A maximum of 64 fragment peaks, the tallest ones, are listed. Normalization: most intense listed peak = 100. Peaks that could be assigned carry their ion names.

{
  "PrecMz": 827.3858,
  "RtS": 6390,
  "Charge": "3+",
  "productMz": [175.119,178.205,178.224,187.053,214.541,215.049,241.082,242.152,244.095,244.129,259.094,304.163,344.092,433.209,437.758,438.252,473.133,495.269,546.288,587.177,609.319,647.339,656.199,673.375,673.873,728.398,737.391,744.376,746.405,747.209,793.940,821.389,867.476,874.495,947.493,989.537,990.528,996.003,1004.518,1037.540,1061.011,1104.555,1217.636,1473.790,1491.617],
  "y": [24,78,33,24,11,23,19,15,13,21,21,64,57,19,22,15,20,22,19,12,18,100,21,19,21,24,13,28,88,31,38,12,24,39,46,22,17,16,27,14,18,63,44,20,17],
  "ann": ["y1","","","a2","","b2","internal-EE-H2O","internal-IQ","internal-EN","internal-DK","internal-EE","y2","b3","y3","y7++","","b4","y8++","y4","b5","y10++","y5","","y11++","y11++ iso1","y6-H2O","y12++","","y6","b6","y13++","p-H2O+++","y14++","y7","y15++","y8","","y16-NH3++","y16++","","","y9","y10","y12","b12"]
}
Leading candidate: C[Pyro-carbamidomethyl]AEENC[Carbamidomethyl]FIQKLDDKVTLEER (confidence 75%)
Precursor neutral mass: 2479.136 Da

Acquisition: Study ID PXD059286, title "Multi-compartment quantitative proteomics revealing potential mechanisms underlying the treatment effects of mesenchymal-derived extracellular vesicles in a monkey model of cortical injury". Taxon: Macaca mulatta. Digestion of the proteins employed trypsin. Mass spectrometer Orbitrap Fusion Lumos, fragmentation HCD.